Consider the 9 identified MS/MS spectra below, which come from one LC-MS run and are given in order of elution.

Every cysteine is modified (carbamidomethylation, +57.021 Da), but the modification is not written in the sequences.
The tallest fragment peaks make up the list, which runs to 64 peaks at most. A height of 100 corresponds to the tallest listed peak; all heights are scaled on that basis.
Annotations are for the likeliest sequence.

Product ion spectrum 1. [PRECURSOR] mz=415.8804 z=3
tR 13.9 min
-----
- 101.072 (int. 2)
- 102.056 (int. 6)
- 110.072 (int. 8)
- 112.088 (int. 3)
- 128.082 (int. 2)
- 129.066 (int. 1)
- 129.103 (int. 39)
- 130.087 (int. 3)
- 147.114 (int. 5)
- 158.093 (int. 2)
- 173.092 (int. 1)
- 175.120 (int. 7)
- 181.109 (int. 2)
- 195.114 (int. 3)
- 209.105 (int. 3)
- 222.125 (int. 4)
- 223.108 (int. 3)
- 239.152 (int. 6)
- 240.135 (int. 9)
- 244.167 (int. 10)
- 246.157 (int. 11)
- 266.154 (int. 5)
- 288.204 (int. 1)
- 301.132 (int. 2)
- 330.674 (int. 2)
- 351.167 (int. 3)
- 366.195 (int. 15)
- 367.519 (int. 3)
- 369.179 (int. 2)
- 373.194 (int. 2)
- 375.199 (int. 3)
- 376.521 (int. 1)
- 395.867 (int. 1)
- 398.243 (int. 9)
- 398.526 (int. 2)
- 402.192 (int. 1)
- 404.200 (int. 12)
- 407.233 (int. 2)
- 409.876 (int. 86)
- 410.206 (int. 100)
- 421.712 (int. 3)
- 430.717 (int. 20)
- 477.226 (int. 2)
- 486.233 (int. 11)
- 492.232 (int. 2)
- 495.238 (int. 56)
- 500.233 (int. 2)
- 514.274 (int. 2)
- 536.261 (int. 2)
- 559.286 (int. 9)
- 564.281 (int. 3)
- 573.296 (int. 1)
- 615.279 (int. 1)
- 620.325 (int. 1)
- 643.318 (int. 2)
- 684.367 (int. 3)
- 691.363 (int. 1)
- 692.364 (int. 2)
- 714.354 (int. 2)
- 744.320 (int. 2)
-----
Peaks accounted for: 175.120 is y1, 246.157 is y2, 375.199 is y3, 266.154 is y4(2+), 330.674 is y5(2+), 366.195 is y6(2+), 430.717 is y7(2+), 495.238 is y8(2+), 559.286 is y9(2+), 373.194 is y9(3+), 536.261 is b9(2+), 158.093 is y1-17, 514.274 is y4-17, 643.318 is y5-17, 714.354 is y6-17, 421.712 is y7-18(2+), 486.233 is y8-18(2+), 239.152 is b2-18, 240.135 is b2-17, 369.179 is b3-17, 492.232 is b8-17(2+), 101.072 is a1, 409.876 is p-18(3+), 410.206 is p-17(3+), 102.056 is imm(E), 112.088 is imm(R-17)
Sequence: QKEEAEREAR (secure)
Neutral mass: 1244.619 Da

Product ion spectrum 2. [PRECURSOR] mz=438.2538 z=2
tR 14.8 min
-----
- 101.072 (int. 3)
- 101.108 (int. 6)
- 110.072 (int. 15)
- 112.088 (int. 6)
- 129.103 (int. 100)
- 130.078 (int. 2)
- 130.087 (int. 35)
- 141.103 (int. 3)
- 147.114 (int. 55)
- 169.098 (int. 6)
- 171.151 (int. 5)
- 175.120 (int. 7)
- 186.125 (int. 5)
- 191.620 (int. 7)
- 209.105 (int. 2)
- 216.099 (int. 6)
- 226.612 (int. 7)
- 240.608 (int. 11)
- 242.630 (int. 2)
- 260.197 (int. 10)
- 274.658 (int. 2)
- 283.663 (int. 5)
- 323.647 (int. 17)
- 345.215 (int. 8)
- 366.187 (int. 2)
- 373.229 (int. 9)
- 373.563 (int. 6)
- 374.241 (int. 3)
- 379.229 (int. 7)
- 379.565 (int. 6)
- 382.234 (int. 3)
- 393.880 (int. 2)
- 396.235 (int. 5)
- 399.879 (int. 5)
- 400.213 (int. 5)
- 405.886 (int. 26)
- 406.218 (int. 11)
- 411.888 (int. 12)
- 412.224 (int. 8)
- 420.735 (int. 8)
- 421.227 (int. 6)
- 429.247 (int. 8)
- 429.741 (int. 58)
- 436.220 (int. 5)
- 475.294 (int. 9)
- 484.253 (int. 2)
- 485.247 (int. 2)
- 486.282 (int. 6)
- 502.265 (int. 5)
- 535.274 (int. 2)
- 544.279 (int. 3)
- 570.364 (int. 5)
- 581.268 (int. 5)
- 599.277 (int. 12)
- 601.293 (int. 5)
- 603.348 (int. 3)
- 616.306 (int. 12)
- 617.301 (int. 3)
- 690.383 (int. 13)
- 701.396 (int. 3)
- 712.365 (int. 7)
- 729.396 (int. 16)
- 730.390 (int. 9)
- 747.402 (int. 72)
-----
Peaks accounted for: 147.114 is y1, 260.197 is y2, 374.241 is y3, 475.294 is y4, 603.348 is y5, 690.383 is y6, 747.402 is y7, 186.125 is b2, 502.265 is b5, 616.306 is b6, 729.396 is b7, 129.103 is y1-18, 130.087 is y1-17, 169.098 is b2-17, 484.253 is b5-18, 242.630 is b5-18(2+), 599.277 is b6-17, 712.365 is b7-17, 101.108 is a1, 701.396 is a7, 429.247 is p-18(2+), 429.741 is p-17(2+), 216.099 is SQ internal, 101.072 is imm(Q)
Sequence: KGSQTNLK (secure)
Neutral mass: 874.493 Da

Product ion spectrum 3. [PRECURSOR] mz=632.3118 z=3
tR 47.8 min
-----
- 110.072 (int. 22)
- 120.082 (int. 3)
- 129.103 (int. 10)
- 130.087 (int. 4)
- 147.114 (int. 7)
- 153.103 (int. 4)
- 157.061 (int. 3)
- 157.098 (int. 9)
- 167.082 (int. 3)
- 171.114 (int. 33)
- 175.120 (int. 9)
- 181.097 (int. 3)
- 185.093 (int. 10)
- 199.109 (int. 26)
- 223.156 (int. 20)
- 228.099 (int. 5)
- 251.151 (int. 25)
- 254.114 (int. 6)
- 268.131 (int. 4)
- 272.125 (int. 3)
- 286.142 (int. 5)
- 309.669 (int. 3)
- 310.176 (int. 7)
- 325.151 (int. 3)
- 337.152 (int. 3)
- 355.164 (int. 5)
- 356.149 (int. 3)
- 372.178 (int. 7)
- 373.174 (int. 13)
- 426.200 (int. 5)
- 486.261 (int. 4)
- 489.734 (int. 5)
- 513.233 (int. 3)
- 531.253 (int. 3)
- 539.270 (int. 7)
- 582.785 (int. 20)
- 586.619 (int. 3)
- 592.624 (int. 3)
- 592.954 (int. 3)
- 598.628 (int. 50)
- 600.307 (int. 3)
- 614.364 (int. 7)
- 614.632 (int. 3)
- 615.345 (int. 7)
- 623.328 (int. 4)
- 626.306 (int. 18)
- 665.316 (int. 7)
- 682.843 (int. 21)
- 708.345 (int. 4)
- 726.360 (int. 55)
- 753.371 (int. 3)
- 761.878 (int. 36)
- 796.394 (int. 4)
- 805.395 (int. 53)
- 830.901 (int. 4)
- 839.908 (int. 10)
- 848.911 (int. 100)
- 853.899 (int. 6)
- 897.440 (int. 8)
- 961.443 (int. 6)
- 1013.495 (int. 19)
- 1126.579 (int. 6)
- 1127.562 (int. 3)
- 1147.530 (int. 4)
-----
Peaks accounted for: 175.120 is y1, 181.097 is y3(2+), 309.669 is y5(2+), 489.734 is y9(2+), 539.270 is y10(2+), 582.785 is y11(2+), 682.843 is y13(2+), 726.360 is y14(2+), 761.878 is y15(2+), 805.395 is y16(2+), 848.911 is y17(2+), 897.440 is y18(2+), 598.628 is y18(3+), 199.109 is b2, 286.142 is b3, 373.174 is b4, 796.394 is b17(2+), 961.443 is y9-17, 1147.530 is y11-17, 753.371 is y15-17(2+), 839.908 is y17-18(2+), 268.131 is b3-18, 355.164 is b4-18, 426.200 is b5-18, 513.233 is b6-18, 171.114 is a2, 626.306 is p-18(3+), 129.103 is VG-28 internal, 157.098 is VG internal, 167.082 is PS-18 internal, 185.093 is PS internal, 254.114 is PSS-18 internal, 272.125 is PSS internal
Sequence: TPSSASTVSVGSSETRGER (secure)
Neutral mass: 1893.914 Da

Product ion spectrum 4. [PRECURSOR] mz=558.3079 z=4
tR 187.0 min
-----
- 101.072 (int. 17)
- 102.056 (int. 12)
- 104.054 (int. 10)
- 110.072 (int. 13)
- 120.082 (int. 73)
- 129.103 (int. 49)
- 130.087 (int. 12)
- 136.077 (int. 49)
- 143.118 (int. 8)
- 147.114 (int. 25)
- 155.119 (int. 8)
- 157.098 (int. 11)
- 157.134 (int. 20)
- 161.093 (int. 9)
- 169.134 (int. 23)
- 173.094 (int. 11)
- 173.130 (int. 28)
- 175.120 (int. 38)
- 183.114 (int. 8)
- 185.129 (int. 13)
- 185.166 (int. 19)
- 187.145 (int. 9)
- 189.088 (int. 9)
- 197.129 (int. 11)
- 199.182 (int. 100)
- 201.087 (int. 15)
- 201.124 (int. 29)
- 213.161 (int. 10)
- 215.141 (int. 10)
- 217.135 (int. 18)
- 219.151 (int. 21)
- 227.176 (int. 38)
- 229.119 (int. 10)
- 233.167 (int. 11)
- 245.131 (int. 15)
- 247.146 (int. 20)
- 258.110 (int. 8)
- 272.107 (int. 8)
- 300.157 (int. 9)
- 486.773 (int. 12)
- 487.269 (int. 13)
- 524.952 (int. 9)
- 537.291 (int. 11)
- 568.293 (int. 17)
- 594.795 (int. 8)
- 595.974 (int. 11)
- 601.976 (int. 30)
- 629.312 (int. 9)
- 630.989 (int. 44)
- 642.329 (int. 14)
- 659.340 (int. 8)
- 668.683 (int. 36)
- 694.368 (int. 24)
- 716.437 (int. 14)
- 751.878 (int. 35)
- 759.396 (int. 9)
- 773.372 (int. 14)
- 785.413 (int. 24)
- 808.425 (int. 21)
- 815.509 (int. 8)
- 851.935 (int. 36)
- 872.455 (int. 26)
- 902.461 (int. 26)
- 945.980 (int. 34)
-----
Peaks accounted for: 175.120 is y1, 537.291 is y8(2+), 594.795 is y9(2+), 694.368 is y11(2+), 751.878 is y12(2+), 808.425 is y13(2+), 851.935 is y14(2+), 568.293 is y14(3+), 902.461 is y15(2+), 601.976 is y15(3+), 945.980 is y16(2+), 630.989 is y16(3+), 668.683 is y17(3+), 227.176 is b2, 199.182 is a2, 300.157 is LDA internal, 102.056 is imm(E)
Sequence: LLLSTSLDAKDELEERLER (secure)
Neutral mass: 2229.202 Da

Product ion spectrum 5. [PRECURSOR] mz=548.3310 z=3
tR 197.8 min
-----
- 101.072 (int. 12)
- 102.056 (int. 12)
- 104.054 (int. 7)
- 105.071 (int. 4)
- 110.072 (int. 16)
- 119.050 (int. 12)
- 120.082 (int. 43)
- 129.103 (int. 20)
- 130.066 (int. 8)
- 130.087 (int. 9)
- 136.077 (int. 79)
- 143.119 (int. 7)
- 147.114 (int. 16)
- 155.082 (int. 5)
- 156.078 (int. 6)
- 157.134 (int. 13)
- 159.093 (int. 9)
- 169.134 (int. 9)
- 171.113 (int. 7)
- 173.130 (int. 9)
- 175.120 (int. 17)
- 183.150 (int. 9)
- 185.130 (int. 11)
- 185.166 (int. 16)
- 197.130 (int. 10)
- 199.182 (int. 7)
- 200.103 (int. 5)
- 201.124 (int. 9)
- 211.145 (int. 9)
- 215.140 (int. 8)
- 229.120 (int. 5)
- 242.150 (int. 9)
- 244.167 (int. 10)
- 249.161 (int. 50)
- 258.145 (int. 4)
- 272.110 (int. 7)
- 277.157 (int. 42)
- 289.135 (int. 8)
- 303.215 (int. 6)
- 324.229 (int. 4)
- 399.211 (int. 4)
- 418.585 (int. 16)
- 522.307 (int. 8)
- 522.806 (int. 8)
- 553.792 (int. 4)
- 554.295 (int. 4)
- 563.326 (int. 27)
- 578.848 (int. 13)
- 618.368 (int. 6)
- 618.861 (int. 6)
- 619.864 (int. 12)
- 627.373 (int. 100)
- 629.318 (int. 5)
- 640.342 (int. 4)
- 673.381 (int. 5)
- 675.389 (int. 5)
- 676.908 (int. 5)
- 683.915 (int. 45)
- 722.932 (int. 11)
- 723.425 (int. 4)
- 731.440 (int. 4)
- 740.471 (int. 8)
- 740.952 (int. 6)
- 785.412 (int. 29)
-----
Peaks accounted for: 147.114 is y1, 303.215 is y2, 522.307 is y9(2+), 578.848 is y10(2+), 627.373 is y11(2+), 418.585 is y11(3+), 683.915 is y12(2+), 277.157 is b2, 129.103 is y1-18, 130.087 is y1-17, 618.368 is y11-18(2+), 618.861 is y11-17(2+), 249.161 is a2, 143.119 is LG-28 internal, 171.113 is LG internal, 183.150 is LP-28 internal, 211.145 is LP internal, 324.229 is LLP internal, 102.056 is imm(E), 136.077 is imm(Y), 522.806 is y9(2+) M+1
Sequence: YLLPLILGGREDRK (probable)
Neutral mass: 1641.971 Da

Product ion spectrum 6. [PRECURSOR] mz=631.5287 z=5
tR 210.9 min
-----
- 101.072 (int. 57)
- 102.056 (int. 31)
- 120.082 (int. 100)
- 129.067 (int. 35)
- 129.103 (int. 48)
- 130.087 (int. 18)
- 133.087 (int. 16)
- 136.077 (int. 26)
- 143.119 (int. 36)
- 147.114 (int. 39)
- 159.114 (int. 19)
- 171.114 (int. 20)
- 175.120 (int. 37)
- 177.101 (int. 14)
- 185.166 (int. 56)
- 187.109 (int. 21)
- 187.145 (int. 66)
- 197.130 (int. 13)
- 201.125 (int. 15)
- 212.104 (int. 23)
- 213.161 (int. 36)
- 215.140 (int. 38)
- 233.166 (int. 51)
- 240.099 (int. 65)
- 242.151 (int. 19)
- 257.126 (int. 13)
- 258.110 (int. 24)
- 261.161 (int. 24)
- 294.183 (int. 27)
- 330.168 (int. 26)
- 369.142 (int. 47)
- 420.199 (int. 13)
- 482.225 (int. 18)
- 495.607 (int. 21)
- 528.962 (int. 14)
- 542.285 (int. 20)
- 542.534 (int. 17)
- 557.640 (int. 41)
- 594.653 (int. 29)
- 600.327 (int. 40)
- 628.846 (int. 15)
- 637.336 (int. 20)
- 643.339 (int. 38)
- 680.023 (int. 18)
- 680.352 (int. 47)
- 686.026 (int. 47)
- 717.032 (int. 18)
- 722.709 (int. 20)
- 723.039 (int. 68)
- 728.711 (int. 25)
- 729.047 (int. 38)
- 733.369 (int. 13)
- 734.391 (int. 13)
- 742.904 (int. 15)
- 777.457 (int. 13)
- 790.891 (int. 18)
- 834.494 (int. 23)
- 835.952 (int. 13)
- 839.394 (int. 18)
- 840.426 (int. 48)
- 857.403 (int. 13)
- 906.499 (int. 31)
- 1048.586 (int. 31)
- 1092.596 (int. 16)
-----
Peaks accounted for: 175.120 is y1, 628.846 is y11(2+), 742.904 is y13(2+), 495.607 is y13(3+), 835.952 is y15(2+), 557.640 is y15(3+), 600.327 is y16(3+), 643.339 is y17(3+), 686.026 is y18(3+), 728.711 is y19(3+), 258.110 is b2, 857.403 is b7, 734.391 is y13-17(2+), 240.099 is b2-18, 369.142 is b3-18, 482.225 is b4-18, 839.394 is b7-18, 102.056 is a1, 101.072 is imm(Q), 729.047 is y19(3+) M+1
Sequence: EQELQQTLQQEQSVLDQLRGEAEAARR (probable)
Neutral mass: 3152.607 Da

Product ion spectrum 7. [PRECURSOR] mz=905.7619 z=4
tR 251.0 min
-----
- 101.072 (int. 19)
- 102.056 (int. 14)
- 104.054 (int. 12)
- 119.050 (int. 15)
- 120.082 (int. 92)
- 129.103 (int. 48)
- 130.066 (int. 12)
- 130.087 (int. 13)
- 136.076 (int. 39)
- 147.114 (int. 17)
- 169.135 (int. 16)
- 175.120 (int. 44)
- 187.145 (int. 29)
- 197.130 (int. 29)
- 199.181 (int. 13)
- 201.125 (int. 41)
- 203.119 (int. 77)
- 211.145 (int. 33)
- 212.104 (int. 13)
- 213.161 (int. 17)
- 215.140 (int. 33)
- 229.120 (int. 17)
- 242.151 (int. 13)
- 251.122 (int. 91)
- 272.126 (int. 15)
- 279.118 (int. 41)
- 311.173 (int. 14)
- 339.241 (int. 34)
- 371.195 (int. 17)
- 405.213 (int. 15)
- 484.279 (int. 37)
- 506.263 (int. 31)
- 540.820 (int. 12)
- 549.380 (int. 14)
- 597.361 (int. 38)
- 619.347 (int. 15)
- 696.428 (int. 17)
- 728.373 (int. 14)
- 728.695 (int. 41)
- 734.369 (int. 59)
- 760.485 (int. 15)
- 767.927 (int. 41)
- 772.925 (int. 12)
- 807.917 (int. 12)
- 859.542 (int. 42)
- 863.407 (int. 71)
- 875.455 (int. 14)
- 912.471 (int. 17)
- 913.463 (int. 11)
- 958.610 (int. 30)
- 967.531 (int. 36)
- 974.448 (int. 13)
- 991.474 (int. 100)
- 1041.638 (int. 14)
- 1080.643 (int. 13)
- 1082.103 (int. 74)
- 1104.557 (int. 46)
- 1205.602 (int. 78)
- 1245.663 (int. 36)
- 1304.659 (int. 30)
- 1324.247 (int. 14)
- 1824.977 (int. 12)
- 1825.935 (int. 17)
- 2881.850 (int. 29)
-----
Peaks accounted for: 175.120 is y1, 405.213 is y3, 506.263 is y4, 619.347 is y5, 734.369 is y6, 863.407 is y7, 991.474 is y8, 1104.557 is y9, 1205.602 is y10, 1304.659 is y11, 807.917 is y14(2+), 1824.977 is y16, 1082.103 is y19(2+), 279.118 is b2, 875.455 is b8, 1245.663 is b12, 974.448 is y8-17, 251.122 is a2, 169.135 is PV-28 internal, 187.145 is TL-28 internal, 197.130 is PV internal, 201.125 is SL internal, 211.145 is PI internal, 212.104 is PN internal, 213.161 is IV internal, 215.140 is TL internal, 229.120 is DL internal, 242.151 is LQ internal, 272.126 is GVD internal, 311.173 is PNV internal, 339.241 is PIK internal, 371.195 is LQQ[Deamidated] internal, 484.279 is PVSSL internal, 549.380 is PIKPL internal, 597.361 is PVSSLI internal, 101.072 is imm(Q), 102.056 is imm(E), 104.054 is imm(M), 120.082 is imm(F)
Sequence: FMPVSSLIVGVDLVPIKPLPNVVTLQQ[Deamidated]DITTER (secure)
Neutral mass: 3619.018 Da

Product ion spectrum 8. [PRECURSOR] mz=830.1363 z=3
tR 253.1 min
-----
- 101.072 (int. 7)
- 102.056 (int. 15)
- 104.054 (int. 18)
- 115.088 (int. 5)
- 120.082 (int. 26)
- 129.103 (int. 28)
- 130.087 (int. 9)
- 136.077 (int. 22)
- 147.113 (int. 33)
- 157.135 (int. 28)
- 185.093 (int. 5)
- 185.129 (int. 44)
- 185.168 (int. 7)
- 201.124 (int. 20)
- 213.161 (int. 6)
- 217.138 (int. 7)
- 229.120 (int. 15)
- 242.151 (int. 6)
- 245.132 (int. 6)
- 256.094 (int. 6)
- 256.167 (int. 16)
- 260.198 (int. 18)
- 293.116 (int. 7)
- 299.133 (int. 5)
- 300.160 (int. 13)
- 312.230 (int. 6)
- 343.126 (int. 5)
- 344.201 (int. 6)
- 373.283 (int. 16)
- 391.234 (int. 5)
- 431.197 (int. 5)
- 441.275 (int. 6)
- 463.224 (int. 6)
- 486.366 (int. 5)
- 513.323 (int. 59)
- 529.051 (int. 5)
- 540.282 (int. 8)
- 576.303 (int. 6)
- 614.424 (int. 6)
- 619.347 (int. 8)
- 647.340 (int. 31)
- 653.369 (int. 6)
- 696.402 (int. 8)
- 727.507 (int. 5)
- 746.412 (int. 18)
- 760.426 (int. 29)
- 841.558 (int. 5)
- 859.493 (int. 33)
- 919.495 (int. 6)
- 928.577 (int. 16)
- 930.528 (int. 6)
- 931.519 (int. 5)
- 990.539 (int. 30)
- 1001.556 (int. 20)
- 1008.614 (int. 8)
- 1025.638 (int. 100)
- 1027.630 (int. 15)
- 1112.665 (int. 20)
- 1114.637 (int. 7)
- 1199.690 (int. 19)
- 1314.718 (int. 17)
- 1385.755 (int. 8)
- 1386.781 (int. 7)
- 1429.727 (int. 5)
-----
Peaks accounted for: 147.113 is y1, 260.198 is y2, 373.283 is y3, 486.366 is y4, 614.424 is y5, 727.507 is y6, 841.558 is y7, 928.577 is y8, 1025.638 is y9, 513.323 is y9(2+), 1112.665 is y10, 1199.690 is y11, 1314.718 is y12, 1385.755 is y13, 185.129 is b2, 256.167 is b3, 647.340 is b6, 760.426 is b7, 859.493 is b8, 990.539 is b9, 129.103 is y1-18, 130.087 is y1-17, 1008.614 is y9-17, 157.135 is a2, 619.347 is a6, 185.093 is SP internal, 201.124 is EV-28 internal, 213.161 is VL internal, 217.138 is ML-28 internal, 229.120 is EV internal, 242.151 is LQ internal, 245.132 is ML internal, 293.116 is YE internal, 299.133 is PSN internal, 312.230 is VLV internal, 344.201 is LVM internal, 431.197 is MLAD internal, 441.275 is EVLV internal, 540.282 is PSNLQ internal, 101.072 is imm(Q), 102.056 is imm(E), 104.054 is imm(M), 136.077 is imm(Y)
Sequence: LAAYEVLVMLADSSPSNLQIIIK (secure)
Neutral mass: 2487.387 Da

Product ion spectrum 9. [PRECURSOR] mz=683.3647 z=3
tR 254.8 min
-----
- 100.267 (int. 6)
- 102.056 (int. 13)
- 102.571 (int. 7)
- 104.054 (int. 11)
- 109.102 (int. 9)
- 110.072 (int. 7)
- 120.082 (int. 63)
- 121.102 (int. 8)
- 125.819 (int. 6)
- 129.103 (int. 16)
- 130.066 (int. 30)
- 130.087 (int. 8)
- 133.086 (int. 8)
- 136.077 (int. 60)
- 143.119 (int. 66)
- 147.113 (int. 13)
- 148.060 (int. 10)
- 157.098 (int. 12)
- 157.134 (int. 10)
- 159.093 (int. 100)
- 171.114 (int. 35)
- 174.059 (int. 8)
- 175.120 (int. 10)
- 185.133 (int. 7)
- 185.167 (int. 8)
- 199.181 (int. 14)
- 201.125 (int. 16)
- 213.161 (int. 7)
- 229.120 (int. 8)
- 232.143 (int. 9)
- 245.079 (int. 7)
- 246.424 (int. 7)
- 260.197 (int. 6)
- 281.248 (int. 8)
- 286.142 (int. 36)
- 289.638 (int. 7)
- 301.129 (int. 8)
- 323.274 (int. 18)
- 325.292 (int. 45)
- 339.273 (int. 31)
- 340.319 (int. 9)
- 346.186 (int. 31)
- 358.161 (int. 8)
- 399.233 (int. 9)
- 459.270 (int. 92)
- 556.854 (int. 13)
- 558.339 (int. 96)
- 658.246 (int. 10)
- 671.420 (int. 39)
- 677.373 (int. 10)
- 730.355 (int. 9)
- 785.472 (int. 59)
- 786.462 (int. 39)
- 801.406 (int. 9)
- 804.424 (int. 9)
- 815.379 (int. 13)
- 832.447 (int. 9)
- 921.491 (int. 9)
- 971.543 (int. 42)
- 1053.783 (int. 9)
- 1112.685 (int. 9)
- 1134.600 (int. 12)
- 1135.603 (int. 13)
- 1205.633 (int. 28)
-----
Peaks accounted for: 175.120 is y1, 232.143 is y2, 346.186 is y3, 459.270 is y4, 558.339 is y5, 671.420 is y6, 785.472 is y7, 971.543 is y8, 1134.600 is y9, 1205.633 is y10, 171.114 is b2, 286.142 is b3, 399.233 is b4, 730.355 is b7, 143.119 is a2, 677.373 is p-18(3+), 185.167 is LV-28 internal, 201.125 is LD-28 internal, 213.161 is LV internal, 229.120 is LD internal, 301.129 is WN internal, 358.161 is DLE internal, 102.056 is imm(E), 104.054 is imm(M), 136.077 is imm(Y), 159.093 is imm(W), 1135.603 is y9 M+1
Sequence: GLDLEMAIAYWNLVLNGR (secure)
Neutral mass: 2047.072 Da

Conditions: The material is from Homo sapiens. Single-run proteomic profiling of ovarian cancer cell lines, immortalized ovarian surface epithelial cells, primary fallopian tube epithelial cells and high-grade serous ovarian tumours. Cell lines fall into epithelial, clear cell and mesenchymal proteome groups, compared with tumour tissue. Experimental condition: material: cell line; clinical group: cervical cancer; strain: ME180. The peptides come from proteins digested with trypsin. Fragmented by HCD.